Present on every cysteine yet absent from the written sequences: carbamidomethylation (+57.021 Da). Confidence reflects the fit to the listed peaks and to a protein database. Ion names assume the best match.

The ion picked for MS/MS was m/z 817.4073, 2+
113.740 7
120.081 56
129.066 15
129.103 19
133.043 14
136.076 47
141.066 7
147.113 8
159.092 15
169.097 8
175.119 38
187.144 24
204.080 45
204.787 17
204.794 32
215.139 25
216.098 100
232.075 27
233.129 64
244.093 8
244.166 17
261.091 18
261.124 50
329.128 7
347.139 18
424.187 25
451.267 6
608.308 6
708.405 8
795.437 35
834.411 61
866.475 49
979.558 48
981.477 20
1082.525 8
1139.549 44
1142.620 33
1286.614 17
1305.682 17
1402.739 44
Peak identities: 175.119 y1+ +R, 451.267 y3+ +LY, 708.405 y6+ +SAV, 795.437 y7+ +S, 866.475 y8+ +A, 979.558 y9+ +L, 1142.620 y10+ +Y, 1305.682 y11+ +Y, 1402.739 y12+ +P, 232.075 b2+ +CA, 329.128 b3+ +P, 133.043 a1+, 204.080 a2+, 424.187 internal PYY, 608.308 internal PYYLA, 136.076 Y immonium
Candidates, best first: {"CAPYYLASSAVLYR": "99%"}
PTMs: only the fixed ones; Molecular formula: C75H112N18O21S; Monoisotopic mass: 1632.7970 Da; Error: +1.9 ppm; Explained intensity: 41%; Backbone bonds with an ion: 9 of 13; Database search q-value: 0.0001; Measured neutral mass: 1632.800 Da

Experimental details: Cleavage enzyme: trypsin. For these measurements the instrument was Q Exactive.